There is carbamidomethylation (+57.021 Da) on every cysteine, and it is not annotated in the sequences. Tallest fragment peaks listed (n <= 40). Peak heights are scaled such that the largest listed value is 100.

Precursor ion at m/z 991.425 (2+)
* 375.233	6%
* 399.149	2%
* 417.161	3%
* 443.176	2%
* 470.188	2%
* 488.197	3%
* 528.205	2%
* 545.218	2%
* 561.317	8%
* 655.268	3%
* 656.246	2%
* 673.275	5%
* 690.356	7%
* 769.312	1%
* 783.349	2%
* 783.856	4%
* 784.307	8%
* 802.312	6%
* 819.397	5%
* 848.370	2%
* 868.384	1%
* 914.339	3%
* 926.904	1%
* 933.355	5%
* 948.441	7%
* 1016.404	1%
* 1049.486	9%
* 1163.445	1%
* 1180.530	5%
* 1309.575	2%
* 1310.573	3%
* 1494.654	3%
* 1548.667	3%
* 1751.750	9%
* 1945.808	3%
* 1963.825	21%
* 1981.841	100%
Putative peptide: ETGEAGQEMTEEEWSLR
ID confidence: very high
Modifications: none | Formula: C81H124N22O34S | Calculated mass: 1980.8371 Da | Backbone bonds with an ion: 13 of 16 | Order not shown by the fragments: G3-E4, S15-R17
Fragment assignments: 375.233 y3, 561.317 y4, 690.356 y5, 819.397 y6, 948.441 y7, 1049.486 y8, 1180.530 y9, 1309.575 y10, 1494.654 y12, 783.349 y13^2+, 1751.750 y15, 926.904 y16^2+, 417.161 b4, 488.197 b5, 545.218 b6, 673.275 b7, 802.312 b8, 933.355 b9, 1163.445 b11, 1548.667 y13-NH3, 399.149 b4-H2O, 470.188 b5-H2O, 655.268 b7-H2O, 656.246 b7-NH3, 784.307 b8-H2O, 1016.404 b10-H2O, 1981.841 precursor

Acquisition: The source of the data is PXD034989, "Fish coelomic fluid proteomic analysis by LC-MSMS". For digestion, trypsin was used. Instrument = timsTOF Pro.